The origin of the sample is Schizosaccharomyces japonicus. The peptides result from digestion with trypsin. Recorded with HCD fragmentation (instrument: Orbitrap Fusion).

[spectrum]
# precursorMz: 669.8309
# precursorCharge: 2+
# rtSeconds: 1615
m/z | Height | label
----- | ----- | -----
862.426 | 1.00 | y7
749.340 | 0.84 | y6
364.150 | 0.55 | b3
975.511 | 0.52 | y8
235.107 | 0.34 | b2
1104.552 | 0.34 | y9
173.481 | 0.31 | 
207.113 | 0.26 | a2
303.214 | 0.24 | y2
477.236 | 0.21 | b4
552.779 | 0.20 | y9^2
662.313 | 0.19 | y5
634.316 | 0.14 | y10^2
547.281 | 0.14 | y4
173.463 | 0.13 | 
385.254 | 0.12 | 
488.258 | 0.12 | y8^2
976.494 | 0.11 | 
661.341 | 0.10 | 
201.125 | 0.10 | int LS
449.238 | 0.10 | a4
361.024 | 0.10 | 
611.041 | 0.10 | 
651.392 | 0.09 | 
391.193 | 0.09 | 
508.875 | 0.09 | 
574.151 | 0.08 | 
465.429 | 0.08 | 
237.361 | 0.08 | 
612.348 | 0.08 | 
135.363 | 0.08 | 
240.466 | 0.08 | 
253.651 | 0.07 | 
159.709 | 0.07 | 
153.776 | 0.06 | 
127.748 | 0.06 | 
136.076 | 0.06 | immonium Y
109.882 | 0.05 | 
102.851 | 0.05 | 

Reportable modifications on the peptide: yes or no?
No, nothing to report.

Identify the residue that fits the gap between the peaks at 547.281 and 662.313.
Taking the difference yields 115.032, in agreement with aspartate (D), residue mass 115.027.

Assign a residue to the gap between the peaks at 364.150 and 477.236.
The gap comes to 113.086. The residue that fits is leucine or isoleucine (L/I), residue mass 113.084.

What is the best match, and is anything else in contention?
  AYEILSDEDKR - firm

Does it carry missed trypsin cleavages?
Missed cleavages: 1; C-terminal to K10.